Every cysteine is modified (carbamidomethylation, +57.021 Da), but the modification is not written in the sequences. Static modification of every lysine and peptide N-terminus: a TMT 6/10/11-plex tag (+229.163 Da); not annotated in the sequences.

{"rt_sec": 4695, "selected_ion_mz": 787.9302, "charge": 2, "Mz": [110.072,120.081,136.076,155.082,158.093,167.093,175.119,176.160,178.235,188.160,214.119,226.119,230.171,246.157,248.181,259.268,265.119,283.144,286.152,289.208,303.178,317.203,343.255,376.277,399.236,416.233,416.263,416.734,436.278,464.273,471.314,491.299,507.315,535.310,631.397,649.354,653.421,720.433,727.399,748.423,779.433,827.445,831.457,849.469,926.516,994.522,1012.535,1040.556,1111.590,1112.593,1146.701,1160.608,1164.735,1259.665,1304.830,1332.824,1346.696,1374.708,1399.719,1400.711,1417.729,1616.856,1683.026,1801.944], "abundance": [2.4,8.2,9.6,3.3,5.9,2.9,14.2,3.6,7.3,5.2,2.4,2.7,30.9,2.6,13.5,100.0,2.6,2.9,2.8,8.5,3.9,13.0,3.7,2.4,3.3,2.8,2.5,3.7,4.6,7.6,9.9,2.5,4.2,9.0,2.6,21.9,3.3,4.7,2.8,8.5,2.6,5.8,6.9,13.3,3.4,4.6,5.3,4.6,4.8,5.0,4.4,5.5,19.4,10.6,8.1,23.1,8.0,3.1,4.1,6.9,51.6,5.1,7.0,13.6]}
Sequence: SFANVTYFIGAR
Confidence: 0.99
Modified residues: only the fixed ones; Formula: C71[13C]4H112N17[15N]O19; Monoisotopic mass: 1573.8456 Da; Error: +0.2 ppm; Matched intensity: 37%; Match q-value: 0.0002; Stretches of unproven order: none
Ions assigned: 120.081 is immonium F, 136.076 is immonium Y, 158.093 is y(1)-NH3, 175.119 is y(1), 230.171 is whole tag, 246.157 is y(2), 286.152 is y(3)-NH3, 289.208 is a(1), 303.178 is y(3), 317.203 is b(1), 399.236 is y(4)-NH3, 416.263 is y(4), 436.278 is a(2), 464.273 is b(2), 507.315 is a(3), 535.310 is b(3), 649.354 is b(4), 748.423 is b(5), 827.445 is y(7), 831.457 is b(6)-H2O, 849.469 is b(6), 926.516 is y(8), 994.522 is b(7)-H2O, 1012.535 is b(7), 1040.556 is y(9), 1111.590 is y(10), 1112.593 is y(10) isotope

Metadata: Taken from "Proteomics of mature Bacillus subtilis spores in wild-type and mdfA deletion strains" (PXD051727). The sample comes from Bacillus subtilis PY79. Peptides were generated by digestion with trypsin. Mass spectrometer: Orbitrap Fusion.